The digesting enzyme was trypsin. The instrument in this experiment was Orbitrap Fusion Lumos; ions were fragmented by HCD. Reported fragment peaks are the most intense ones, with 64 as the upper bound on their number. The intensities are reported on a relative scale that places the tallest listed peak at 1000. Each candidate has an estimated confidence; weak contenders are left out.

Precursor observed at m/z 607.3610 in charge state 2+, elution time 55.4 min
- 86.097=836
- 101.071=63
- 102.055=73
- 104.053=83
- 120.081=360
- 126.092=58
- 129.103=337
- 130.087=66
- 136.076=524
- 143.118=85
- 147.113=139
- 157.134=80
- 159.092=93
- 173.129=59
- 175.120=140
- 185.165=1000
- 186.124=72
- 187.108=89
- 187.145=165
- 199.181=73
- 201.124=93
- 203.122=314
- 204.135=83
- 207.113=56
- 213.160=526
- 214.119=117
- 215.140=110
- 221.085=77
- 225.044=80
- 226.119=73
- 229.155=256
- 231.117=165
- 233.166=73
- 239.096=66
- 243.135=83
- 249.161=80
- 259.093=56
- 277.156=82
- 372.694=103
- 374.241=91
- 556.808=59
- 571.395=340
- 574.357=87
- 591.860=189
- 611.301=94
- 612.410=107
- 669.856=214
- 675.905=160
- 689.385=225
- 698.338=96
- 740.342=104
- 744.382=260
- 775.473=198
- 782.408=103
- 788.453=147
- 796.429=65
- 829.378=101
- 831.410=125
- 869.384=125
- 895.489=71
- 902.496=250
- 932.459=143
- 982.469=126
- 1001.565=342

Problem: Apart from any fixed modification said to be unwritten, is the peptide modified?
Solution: No, there is none to report.

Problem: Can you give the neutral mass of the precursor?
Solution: With 1.00728 as the proton mass, (m/z − 1.00728) × 2 = 1212.707 Da.

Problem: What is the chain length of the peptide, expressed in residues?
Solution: Number of residues: 12.

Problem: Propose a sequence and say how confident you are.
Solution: LVVNVDSLGLGK
Est. probability: 0.99

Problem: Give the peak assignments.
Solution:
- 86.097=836 L/I immonium
- 101.071=63 unknown
- 102.055=73 unknown
- 104.053=83 unknown
- 120.081=360 unknown
- 126.092=58 unknown
- 129.103=337 y1-H2O
- 130.087=66 y1-NH3
- 136.076=524 unknown
- 143.118=85 unknown
- 147.113=139 y1
- 157.134=80 unknown
- 159.092=93 unknown
- 173.129=59 unknown
- 175.120=140 unknown
- 185.165=1000 a2
- 186.124=72 y2-H2O
- 187.108=89 y2-NH3
- 187.145=165 unknown
- 199.181=73 unknown
- 201.124=93 unknown
- 203.122=314 unknown
- 204.135=83 y2
- 207.113=56 unknown
- 213.160=526 b2
- 214.119=117 unknown
- 215.140=110 unknown
- 221.085=77 unknown
- 225.044=80 unknown
- 226.119=73 unknown
- 229.155=256 unknown
- 231.117=165 unknown
- 233.166=73 unknown
- 239.096=66 unknown
- 243.135=83 unknown
- 249.161=80 unknown
- 259.093=56 unknown
- 277.156=82 unknown
- 372.694=103 unknown
- 374.241=91 y4
- 556.808=59 unknown
- 571.395=340 unknown
- 574.357=87 y6
- 591.860=189 unknown
- 611.301=94 unknown
- 612.410=107 unknown
- 669.856=214 unknown
- 675.905=160 unknown
- 689.385=225 y7
- 698.338=96 unknown
- 740.342=104 unknown
- 744.382=260 unknown
- 775.473=198 unknown
- 782.408=103 unknown
- 788.453=147 y8
- 796.429=65 unknown
- 829.378=101 unknown
- 831.410=125 unknown
- 869.384=125 unknown
- 895.489=71 unknown
- 902.496=250 y9
- 932.459=143 unknown
- 982.469=126 unknown
- 1001.565=342 y10

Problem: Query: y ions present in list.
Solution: y1, y2, y4, y6, y7, y8, y9 and y10.

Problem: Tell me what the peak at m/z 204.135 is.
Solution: That peak, m/z 204.135, is y2: the last 2 residues (GK), charge 1+.

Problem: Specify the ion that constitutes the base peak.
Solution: m/z: 185.165 | Ion: a2 | Description: the first 2 residues (LV), charge 1+, minus CO

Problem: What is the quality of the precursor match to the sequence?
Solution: Error -0.3 ppm vs. calculated m/z 607.3612.